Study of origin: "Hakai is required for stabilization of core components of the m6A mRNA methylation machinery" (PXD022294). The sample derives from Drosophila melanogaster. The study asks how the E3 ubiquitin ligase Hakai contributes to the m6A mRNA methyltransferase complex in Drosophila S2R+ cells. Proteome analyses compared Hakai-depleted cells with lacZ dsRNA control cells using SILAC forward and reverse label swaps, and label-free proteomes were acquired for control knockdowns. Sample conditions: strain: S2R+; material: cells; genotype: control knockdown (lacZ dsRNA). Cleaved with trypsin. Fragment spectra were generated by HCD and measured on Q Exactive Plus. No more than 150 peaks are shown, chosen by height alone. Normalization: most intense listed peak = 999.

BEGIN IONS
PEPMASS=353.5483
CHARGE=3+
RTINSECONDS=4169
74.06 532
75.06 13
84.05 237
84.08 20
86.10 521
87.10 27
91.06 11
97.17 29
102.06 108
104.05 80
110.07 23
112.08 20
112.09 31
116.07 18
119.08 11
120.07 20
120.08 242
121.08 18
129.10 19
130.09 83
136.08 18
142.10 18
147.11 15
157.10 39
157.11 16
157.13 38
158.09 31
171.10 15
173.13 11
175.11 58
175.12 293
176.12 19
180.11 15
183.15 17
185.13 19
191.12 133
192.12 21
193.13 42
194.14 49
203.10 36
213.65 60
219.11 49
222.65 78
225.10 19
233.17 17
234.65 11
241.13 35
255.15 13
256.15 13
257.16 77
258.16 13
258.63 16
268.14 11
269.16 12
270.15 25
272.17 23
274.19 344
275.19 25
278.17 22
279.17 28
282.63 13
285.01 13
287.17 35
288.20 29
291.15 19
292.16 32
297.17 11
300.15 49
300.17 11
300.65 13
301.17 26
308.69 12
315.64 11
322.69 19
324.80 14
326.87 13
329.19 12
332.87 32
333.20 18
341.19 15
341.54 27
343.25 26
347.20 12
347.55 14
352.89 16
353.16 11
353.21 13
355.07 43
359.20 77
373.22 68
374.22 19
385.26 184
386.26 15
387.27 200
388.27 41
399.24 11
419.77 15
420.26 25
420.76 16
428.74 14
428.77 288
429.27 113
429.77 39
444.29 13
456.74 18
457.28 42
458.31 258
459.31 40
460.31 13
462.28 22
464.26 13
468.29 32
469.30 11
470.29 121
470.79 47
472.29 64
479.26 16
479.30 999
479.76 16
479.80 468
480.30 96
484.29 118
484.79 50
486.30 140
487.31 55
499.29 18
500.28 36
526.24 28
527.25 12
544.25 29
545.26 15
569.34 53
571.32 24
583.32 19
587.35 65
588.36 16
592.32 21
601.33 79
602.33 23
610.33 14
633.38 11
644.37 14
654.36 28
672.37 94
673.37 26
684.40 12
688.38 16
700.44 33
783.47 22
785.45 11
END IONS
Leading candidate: TTRIEAIVR 99%
Molecular formula: C45H83N15O14 | Calculated monoisotopic mass: 1057.6244 Da | Explained intensity: 68% | Bonds covered: 8 of 8 | Protein match: Nuclear pore membrane glycoprotein 210 (Gp210, A1Z6H7) | Position in protein: 980-988 | Protein's organism: Drosophila melanogaster | Precursor neutral mass: 1057.623 Da | Order not fixed by the main ion series: none
Assigned peaks: [(74.06, "a1"), (75.06, "a1 isotope"), (84.05, "Imm-E-H2O"), (86.10, "Imm-L/I"), (87.10, "Imm-L/I isotope"), (102.06, "Imm-E"), (112.09, "Imm-R-NH3"), (157.11, "y1-H2O"), (157.13, "internal AI-CO"), (158.09, "y1-NH3"), (171.10, "b3-H2O 2+"), (175.11, "a2"), (175.12, "y1"), (176.12, "y1 isotope"), (180.11, "b3 2+"), (185.13, "internal AI"), (194.14, "y3 2+"), (203.10, "b2"), (257.16, "y2-NH3"), (258.16, "internal TR"), (274.19, "y2"), (275.19, "y2 isotope"), (292.16, "b5-H2O 2+"), (301.17, "b5 2+"), (341.19, "b3-H2O"), (347.55, "p-H2O 3+"), (359.20, "b3"), (387.27, "y3"), (388.27, "y3 isotope"), (399.24, "internal RIE"), (419.77, "y7-H2O 2+"), (420.26, "y7-NH3 2+"), (420.76, "y7-NH3 2+ isotope"), (428.77, "y7 2+"), (429.27, "y7 2+ isotope"), (429.77, "y7 2+ 2nd isotope"), (444.29, "a4"), (458.31, "y4"), (459.31, "y4 isotope"), (460.31, "y4 2nd isotope"), (470.29, "y8-H2O 2+"), (470.79, "y8-H2O 2+ isotope"), (472.29, "b4"), (479.30, "y8 2+"), (479.80, "y8 2+ isotope"), (480.30, "y8 2+ 2nd isotope"), (500.28, "internal TRIE"), (569.34, "y5-H2O"), (583.32, "b5-H2O"), (587.35, "y5"), (588.36, "y5 isotope"), (601.33, "b5"), (602.33, "b5 isotope"), (644.37, "a6"), (654.36, "b6-H2O"), (672.37, "b6"), (673.37, "b6 isotope"), (700.44, "y6"), (785.45, "b7")]